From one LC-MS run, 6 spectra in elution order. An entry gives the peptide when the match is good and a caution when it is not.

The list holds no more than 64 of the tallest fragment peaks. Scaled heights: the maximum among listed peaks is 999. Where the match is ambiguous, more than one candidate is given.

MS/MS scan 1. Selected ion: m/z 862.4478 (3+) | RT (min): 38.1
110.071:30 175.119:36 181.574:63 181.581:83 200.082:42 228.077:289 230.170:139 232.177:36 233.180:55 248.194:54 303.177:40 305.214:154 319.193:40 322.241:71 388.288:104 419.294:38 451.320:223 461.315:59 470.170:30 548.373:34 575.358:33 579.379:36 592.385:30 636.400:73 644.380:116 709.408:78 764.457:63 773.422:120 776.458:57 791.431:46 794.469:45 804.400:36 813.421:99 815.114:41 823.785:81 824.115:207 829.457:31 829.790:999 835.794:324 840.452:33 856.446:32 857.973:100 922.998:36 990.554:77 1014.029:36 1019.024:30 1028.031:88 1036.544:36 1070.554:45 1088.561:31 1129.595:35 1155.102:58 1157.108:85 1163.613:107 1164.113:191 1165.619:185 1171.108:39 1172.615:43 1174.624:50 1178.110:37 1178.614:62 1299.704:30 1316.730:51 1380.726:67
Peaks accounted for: 305.214 = whole tag, 451.320 = y1, 461.315 = b1, 575.358 = b2, 579.379 = y2, 644.380 = b3-H3PO4, 709.408 = y10^2, 764.457 = y4, 773.422 = b4-H3PO4, 829.790 = p-H3PO4^3, 856.446 = p-H2O^3, 857.973 = y13^2, 990.554 = y6, 1014.029 = y16-H3PO4^2, 1019.024 = b16-H3PO4^2, 1070.554 = b7-H3PO4
First choice: (+304.21)-RNS(+79.97)EPAEGLRTPEGQQK(+304.21) [65%] / (+304.21)-RNSEPAEGLRT(+79.97)PEGQQK(+304.21) [35%]
The site of the modification is ambiguous.
Protein's organism: Mus musculus

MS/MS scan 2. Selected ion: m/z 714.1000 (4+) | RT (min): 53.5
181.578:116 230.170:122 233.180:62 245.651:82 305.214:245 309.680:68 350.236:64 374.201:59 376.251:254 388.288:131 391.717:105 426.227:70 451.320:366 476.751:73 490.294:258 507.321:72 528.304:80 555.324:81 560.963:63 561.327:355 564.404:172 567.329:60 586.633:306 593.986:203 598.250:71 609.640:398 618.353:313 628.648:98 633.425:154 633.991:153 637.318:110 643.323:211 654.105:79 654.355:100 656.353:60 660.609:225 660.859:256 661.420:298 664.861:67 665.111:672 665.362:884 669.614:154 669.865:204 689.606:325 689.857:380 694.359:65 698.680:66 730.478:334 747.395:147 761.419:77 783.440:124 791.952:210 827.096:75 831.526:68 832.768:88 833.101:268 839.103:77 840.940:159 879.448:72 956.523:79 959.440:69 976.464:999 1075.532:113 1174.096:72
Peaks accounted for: 305.214 = whole tag, 376.251 = b1, 451.320 = y1, 490.294 = b2, 564.404 = y2, 586.633 = b14^3, 618.353 = b3, 633.425 = y3-H3PO4, 689.606 = p-H3PO4^4, 689.857 = p-H3PO4^4 13C, 730.478 = y4-H3PO4, 747.395 = b4, 831.526 = y5-H3PO4, 840.940 = y12-H3PO4^2, 879.448 = b14^2, 959.440 = b7-NH3, 976.464 = b7, 1075.532 = b8
First choice: (+304.21)-ANQEGGDVPGTRRDS(+79.97)TPS(+79.97)LK(+304.21) [75%] / (+304.21)-ANQEGGDVPGTRRDST(+79.97)PS(+79.97)LK(+304.21) [15%]
The site of the modification is ambiguous.
Protein's organism: Mus musculus

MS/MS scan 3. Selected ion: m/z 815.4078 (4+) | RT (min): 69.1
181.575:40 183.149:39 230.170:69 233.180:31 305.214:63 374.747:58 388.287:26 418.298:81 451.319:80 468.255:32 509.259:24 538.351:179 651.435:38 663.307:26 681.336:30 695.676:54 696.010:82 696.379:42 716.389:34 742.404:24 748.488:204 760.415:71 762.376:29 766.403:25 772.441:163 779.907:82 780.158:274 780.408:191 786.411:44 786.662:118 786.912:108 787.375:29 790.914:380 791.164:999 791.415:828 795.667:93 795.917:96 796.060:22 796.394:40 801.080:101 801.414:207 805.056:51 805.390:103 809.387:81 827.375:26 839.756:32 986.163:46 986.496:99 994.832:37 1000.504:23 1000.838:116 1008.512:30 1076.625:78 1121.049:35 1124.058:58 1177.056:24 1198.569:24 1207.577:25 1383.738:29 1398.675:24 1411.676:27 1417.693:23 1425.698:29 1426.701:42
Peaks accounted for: 305.214 = whole tag, 374.747 = y4^2, 418.298 = b1, 451.319 = y1, 468.255 = internal PRVD, 538.351 = y2, 651.435 = y3, 748.488 = y4, 760.415 = b5-H3PO4, 772.441 = y12^2, 790.914 = p-H3PO4^4, 791.164 = p-H3PO4^4 13C, 791.415 = p-H3PO4^4 13C2, 801.080 = y19^3, 801.414 = y19^3 13C, 809.387 = b12-H3PO4^2, 1076.625 = y8
First choice: (+304.21)-LGTS(+79.97)DGEEERQEPRVDAGAEPISK(+304.21) [50%] / (+304.21)-LGT(+79.97)SDGEEERQEPRVDAGAEPISK(+304.21) [35%]
The site of the modification is ambiguous.
Protein's organism: Mus musculus

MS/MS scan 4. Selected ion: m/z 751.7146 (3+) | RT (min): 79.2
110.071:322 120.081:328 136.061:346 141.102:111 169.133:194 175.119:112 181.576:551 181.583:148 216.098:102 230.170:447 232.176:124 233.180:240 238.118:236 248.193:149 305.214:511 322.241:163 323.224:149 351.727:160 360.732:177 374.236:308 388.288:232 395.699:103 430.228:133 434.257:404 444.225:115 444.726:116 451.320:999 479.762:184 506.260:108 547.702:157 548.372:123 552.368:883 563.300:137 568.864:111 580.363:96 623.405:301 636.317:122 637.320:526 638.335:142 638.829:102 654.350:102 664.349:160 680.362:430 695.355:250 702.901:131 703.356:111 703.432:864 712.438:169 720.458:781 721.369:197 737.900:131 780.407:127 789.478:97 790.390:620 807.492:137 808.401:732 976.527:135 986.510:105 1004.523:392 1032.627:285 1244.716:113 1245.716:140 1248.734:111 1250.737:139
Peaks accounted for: 120.081 = F immonium, 216.098 = internal QS, 305.214 = whole tag, 351.727 = y4-H2O^2, 360.732 = y4^2, 434.257 = b1, 451.320 = y1, 552.368 = y2, 563.300 = b2, 623.405 = y3, 664.349 = b3, 703.356 = b4-H2O, 703.432 = y4-NH3, 720.458 = y4, 721.369 = b4, 780.407 = a5, 789.478 = y5-H2O, 790.390 = b5-H2O, 807.492 = y5, 808.401 = b5, 976.527 = a7, 986.510 = b7-H2O, 1004.523 = b7
First choice: (+304.21)-EETGSPVFS(+79.97)QSPATK(+304.21) [70%] / (+304.21)-EETGSPVFSQS(+79.97)PATK(+304.21) [15%] / (+304.21)-EETGS(+79.97)PVFSQSPATK(+304.21) [10%]
The site of the modification is ambiguous.
Protein's organism: Mus musculus

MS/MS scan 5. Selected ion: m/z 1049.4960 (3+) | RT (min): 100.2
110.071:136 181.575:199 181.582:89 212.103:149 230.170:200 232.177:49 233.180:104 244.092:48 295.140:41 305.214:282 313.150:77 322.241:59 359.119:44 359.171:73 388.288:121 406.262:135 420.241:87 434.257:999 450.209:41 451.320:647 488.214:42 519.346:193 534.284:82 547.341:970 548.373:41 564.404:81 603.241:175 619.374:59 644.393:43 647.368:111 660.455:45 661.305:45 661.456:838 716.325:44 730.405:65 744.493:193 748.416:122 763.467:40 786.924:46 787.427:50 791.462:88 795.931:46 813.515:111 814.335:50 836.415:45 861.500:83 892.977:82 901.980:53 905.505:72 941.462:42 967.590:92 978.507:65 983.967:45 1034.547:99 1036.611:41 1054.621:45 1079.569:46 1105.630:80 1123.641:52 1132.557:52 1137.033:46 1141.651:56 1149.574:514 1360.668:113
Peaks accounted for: 110.071 = H immonium, 212.103 = internal PN, 244.092 = internal NE, 295.140 = internal PNT-H2O, 305.214 = whole tag, 313.150 = internal PNT, 359.119 = internal NED, 359.171 = internal PFN, 406.262 = a1, 434.257 = b1, 450.209 = internal PNTH, 451.320 = y1, 488.214 = internal PFNE, 519.346 = a2, 547.341 = b2, 564.404 = y2, 603.241 = internal PFNED, 644.393 = b3, 661.305 = internal PNPNTH, 661.456 = y3, 744.493 = y4-H3PO4, 763.467 = a4, 791.462 = b4, 905.505 = b5, 983.967 = b15-NH3^2, 1034.547 = b6, 1132.557 = b7-NH3, 1149.574 = b7, 1360.668 = b9
First choice: (+304.21)-EIPFNEDPNPNTHSSGPS(+79.97)T(+79.97)PLK(+304.21) [30%] / (+304.21)-EIPFNEDPNPNTHSS(+79.97)GPST(+79.97)PLK(+304.21) [30%] / (+304.21)-EIPFNEDPNPNTHS(+79.97)SGPST(+79.97)PLK(+304.21) [25%] / (+304.21)-EIPFNEDPNPNT(+79.97)HSSGPST(+79.97)PLK(+304.21) [5%]
The site of the modification is ambiguous.
Protein's organism: Mus musculus

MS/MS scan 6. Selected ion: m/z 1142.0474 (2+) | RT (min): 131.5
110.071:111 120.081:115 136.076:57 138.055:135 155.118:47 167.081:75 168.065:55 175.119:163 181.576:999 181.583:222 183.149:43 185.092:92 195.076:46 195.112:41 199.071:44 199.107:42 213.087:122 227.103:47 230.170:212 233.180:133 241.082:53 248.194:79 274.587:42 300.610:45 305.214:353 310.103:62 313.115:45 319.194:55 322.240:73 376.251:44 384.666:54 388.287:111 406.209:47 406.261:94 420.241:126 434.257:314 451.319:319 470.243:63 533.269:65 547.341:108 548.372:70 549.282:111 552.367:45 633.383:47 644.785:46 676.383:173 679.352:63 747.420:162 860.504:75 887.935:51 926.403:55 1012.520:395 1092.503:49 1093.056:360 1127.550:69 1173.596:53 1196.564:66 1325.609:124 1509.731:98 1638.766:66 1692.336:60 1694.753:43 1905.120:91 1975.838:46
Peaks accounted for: 120.081 = F immonium, 175.119 = y1, 305.214 = whole tag, 406.209 = y3-NH3, 406.261 = a1, 434.257 = b1, 547.341 = b2, 676.383 = b3, 679.352 = y5, 747.420 = b4, 860.504 = b5, 1012.520 = y8, 1093.056 = p-H3PO4^2, 1127.550 = y9, 1173.596 = b8-H3PO4, 1196.564 = y10-H3PO4, 1325.609 = y11-H3PO4, 1509.731 = y13-H3PO4, 1638.766 = y14-H3PO4
First choice: (+304.21)-EIEAIES(+79.97)DSFVQQTFR [99%]
Modifications: a TMTpro tag on the N-terminus and phosphorylation on S7; Molecular formula: C91[13C]7H153N22[15N]2O36P; Theoretical neutral mass: 2282.0792 Da; Error: +0.4 ppm; Backbone bonds with an ion: 9 of 15; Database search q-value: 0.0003; Protein's organism: Mus musculus

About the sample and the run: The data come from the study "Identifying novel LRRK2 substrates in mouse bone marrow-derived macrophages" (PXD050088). The sample material stems from Mus musculus. Cells lysed in urea buffer, reduced, alkylated, digested with LysC and trypsin, TMTpro 16-plex labelled and pooled. Phosphopeptides enriched by sequential metal oxide affinity chromatography (SMOAC), basic reversed-phase fractionated, analysed on an Orbitrap Eclipse with HCD MS2 or SPS MS3. Recorded for this sample: material: bone marrow-derived macrophages. The proteins were cleaved with trypsin. The spectra come from Orbitrap Eclipse, and fragmentation was by HCD.